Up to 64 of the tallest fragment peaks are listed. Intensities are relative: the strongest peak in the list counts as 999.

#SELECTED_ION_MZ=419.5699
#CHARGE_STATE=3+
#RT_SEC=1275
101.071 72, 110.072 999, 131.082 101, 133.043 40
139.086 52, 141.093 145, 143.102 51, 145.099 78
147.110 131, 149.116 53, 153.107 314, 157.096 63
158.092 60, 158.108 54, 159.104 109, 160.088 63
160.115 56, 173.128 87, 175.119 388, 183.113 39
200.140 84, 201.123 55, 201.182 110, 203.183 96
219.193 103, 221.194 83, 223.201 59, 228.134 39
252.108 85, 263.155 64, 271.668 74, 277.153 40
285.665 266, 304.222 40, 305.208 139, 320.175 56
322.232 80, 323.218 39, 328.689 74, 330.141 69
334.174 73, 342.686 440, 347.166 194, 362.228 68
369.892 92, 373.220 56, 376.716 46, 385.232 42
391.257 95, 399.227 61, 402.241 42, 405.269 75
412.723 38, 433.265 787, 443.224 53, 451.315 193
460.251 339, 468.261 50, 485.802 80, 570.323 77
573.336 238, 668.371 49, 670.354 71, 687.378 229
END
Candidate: (+304.21)-QHNILGDR
Match probability: 99%
Lower-ranked matches: none
Modified residues: an iTRAQ 8-plex tag on the N-terminus | Molecular formula: C46[13C]7H89N18[15N]O16 | Precursor error: -4.9 ppm | Intensity explained: 59% | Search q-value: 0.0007 | Cleavage: one end was not made by the enzyme
Assignments: y1 +R 175.119, y3 +GD 347.166, y4 +L 460.251, y5 +I 573.336, y6 +N 687.378, y7++ +H 412.723, b1 +(+304.21)-Q 433.265, b2 +H 570.323, b2++ 285.665, b3++ +N 342.686, b4++ +I 399.227, y1-NH3 158.092, y3-NH3 330.141, y4-NH3 443.224, y6-NH3 670.354, b2-NH3++ 277.153, b3-NH3++ 334.174, a1 405.269, int. NI-CO 200.140, int. NI 228.134, int. HN 252.108, Q immonium 101.071, H immonium 110.072

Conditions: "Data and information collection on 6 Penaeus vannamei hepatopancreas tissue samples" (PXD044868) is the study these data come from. The sample originates from Penaeus vannamei. Recorded for this sample: material: hepatopancreas; treatment: white spot syndrome virus infection; time: 12 h post infection. The digesting enzyme was trypsin. Which instrument? Q Exactive HF.